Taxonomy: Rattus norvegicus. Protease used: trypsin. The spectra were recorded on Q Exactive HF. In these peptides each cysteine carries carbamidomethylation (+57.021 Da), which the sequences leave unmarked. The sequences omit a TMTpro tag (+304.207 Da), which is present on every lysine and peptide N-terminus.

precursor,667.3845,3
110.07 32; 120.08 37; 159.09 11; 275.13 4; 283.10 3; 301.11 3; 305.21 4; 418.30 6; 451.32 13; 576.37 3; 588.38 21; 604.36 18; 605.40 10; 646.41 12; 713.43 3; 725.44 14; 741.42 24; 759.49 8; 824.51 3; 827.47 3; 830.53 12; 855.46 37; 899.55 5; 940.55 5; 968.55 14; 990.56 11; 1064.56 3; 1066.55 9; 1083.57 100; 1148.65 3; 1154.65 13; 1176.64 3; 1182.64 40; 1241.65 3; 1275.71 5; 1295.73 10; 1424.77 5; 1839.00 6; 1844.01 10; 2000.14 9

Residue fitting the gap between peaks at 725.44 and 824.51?
It works out to 99.07, which fits valine (V) (residue mass 99.07).

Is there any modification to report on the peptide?
Negative.

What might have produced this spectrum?
LLDIACWVHHK
Estimated confidence: firm

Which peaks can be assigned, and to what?
110.07 H immonium | 159.09 W immonium | 305.21 cleaved tag | 418.30 b1 | 451.32 y1 | 588.38 y2 | 646.41 b3 | 725.44 y3 | 759.49 b4 | 824.51 y4 | 830.53 b5 | 990.56 b6 | 1148.65 a7 | 1176.64 b7 | 1241.65 y7 | 1275.71 b8 | 2000.14 precursor